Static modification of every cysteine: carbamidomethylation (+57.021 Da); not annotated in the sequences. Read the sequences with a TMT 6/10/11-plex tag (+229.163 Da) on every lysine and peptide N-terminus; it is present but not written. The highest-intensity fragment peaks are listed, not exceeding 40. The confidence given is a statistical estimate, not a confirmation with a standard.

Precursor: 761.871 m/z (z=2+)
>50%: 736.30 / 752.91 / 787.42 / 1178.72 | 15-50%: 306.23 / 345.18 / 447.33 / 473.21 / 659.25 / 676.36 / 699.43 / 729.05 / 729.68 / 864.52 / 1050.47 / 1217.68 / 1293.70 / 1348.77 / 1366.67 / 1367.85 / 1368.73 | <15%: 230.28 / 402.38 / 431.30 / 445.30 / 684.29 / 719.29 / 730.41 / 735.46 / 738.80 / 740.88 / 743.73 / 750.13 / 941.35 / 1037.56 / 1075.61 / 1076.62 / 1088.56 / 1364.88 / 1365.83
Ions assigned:
306.23,y2 +MR
736.30,y6
864.52,y7 +Q
1050.47,y8 +W
1178.72,y10 +GA
345.18,b1 +D
402.38,b2 +G
473.21,b3 +A
659.25,b4 +W
787.42,b5 +Q
941.35,b7 +PG
1088.56,b8 +F
1217.68,b9 +E
1348.77,b10 +M
719.29,y6-17
445.30,a3
752.91,precursor-18(2+)
Best hit: DGAWQPGFEMR
Confidence: 0.99
Molecular formula: C65[13C]4H100N17[15N]O19S; Theoretical neutral mass: 1521.7237 Da; Share of listed intensity explained: 63%; Backbone bonds with an ion: 9 of 10; Species: Paratrimastix pyriformis; Precursor neutral mass: 1521.727 Da; Stretches of unproven order: P6-G7

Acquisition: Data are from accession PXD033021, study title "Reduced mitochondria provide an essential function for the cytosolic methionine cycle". The sample originates from Paratrimastix pyriformis. The sample: material: cells; tmt channels: differential centrifugation subcellular fractions (LOPIT). Digestion of the proteins employed trypsin. The fragmentation method was CID, and the measurements were made on Orbitrap Fusion. Expect fragment mass errors of up to 0.5 m/z.